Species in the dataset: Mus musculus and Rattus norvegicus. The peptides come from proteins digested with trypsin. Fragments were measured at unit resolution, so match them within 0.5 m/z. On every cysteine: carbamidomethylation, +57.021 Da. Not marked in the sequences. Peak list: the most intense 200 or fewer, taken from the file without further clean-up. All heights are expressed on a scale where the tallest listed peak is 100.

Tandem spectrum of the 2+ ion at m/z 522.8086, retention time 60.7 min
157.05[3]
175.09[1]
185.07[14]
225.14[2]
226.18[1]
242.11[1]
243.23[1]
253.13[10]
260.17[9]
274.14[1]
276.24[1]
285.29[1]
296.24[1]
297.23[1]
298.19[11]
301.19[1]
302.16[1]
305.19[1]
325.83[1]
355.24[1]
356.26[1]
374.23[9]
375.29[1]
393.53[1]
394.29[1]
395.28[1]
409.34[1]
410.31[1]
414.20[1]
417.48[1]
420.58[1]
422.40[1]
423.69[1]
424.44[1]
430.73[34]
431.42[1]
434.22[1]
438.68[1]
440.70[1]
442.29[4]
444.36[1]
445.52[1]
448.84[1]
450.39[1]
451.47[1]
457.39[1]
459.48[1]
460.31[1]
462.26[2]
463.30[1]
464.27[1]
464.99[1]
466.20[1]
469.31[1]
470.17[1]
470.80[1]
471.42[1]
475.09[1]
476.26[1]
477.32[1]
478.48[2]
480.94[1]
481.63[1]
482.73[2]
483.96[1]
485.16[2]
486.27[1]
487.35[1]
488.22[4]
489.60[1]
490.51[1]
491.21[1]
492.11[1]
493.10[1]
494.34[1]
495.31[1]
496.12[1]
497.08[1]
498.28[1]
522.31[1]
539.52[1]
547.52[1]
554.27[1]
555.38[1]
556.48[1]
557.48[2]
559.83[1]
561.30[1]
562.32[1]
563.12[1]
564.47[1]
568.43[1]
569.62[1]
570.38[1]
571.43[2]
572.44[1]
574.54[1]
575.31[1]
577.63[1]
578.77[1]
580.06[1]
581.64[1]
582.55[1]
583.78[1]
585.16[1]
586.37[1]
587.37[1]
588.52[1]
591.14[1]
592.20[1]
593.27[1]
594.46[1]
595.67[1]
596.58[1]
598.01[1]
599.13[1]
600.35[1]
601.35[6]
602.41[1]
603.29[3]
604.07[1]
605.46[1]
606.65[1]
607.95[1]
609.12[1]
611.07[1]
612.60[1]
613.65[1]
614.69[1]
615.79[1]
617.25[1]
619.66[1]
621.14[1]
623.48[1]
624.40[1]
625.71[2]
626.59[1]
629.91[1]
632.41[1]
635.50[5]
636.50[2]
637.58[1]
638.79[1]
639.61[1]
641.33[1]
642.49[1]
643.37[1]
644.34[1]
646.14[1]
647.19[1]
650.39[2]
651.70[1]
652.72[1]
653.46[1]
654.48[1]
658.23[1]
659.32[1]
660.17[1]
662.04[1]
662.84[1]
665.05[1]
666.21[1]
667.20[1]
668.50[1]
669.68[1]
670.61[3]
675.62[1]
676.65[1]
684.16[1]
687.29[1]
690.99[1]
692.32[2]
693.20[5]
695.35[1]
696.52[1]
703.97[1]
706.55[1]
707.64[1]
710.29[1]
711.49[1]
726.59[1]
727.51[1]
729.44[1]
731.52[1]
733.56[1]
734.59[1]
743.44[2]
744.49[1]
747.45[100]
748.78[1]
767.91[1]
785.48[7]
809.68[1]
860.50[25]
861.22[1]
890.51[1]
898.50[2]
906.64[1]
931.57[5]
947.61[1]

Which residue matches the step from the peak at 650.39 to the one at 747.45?
Delta = 97.06; match: proline (P) (residue mass 97.05).

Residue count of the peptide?
9 residues in total.

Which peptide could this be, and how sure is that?
IALPQFDIK
Reliability: almost certain, 99%
Other candidates: none

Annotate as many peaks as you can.
157.05 a2 | 185.07 b2 | 253.13 y4-H2O^2 or y4-NH3^2 | 260.17 y2 | 298.19 b3 | 374.23 y6^2 | 430.73 y7^2 | 650.39 y5 | 747.45 y6 | 785.48 b7 | 860.50 y7 | 898.50 b8 | 931.57 y8